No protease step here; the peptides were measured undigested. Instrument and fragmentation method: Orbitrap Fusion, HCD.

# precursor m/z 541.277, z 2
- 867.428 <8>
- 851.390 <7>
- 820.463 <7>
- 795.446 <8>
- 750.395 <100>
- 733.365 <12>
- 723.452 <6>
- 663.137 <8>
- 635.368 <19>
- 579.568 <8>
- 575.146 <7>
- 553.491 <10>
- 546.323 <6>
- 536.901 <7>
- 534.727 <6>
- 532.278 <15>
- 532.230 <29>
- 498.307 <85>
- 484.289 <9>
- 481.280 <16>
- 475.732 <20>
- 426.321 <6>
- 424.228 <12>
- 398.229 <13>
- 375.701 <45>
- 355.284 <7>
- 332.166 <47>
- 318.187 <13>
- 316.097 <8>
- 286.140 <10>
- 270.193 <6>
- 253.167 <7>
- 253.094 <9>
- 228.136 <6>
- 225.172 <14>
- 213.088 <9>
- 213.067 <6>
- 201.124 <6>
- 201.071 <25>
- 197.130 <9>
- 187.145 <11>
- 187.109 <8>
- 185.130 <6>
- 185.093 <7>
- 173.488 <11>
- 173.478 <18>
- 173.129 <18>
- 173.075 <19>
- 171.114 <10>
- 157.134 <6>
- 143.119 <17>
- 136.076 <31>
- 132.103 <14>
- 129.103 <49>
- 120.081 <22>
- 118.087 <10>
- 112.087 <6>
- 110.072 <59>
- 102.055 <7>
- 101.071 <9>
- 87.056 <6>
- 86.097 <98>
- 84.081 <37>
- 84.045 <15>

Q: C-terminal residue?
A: The residue is leucine or isoleucine (L/I).

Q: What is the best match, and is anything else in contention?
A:
1. RLIDHDPCL - secure

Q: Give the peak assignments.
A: 86.097: immonium L/I; 110.072: immonium H; 112.087: immonium R-NH3; 132.103: y1; 173.075: internal PC-CO; 185.093: internal DP-CO; 201.071: internal PC; 213.088: internal DP; 253.094: internal DH; 253.167: b2-NH3; 270.193: b2; 316.097: internal DPC; 318.187: b5²⁺; 332.166: y3; 355.284: a3; 375.701: b6²⁺; 424.228: b7²⁺; 475.732: b8²⁺; 481.280: b4-NH3; 498.307: b4; 532.278: precursor-H2O²⁺; 635.368: b5; 733.365: b6-NH3; 750.395: b6

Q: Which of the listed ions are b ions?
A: b2, b4, b5, b6, b7 and b8.

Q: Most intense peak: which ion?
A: m/z 750.395 is labelled b6, which refers to the first 6 residues (RLIDHD), charge 1+.

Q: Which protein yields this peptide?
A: Abnormal spindle-like microcephaly-associated protein (ASPM, Q8IZT6), residues 904 to 912.

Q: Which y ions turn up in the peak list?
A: y1 and y3.